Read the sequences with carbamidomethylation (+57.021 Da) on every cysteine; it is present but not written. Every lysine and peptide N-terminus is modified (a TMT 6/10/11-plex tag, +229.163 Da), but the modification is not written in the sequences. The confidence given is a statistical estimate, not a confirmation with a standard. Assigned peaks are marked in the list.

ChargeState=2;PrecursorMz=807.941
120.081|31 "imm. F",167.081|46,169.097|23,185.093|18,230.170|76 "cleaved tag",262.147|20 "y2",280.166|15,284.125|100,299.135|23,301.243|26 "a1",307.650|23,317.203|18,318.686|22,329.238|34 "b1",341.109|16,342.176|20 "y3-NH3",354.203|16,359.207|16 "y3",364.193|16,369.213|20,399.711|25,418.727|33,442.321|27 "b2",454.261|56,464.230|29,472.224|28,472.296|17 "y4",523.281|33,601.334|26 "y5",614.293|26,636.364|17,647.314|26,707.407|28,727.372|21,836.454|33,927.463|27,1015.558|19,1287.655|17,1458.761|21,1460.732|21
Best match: VLFYFDEIPSR
Estimated confidence: 99%
Modified residues: only the fixed ones; Theoretical neutral mass: 1613.8656 Da; Cleavages seen: 6 of 10; From protein: C3 and PZP-like alpha-2-macroglobulin domain-containing protein 8 (CPAMD8, Q8IZJ3); Residues: 1610-1620

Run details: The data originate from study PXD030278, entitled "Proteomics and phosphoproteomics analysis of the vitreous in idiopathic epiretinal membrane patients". Sample origin: Homo sapiens. Sample details: material: vitreous humor. Protease for the digest: trypsin. Acquisition details: instrument Orbitrap Exploris 480, fragmentation HCD.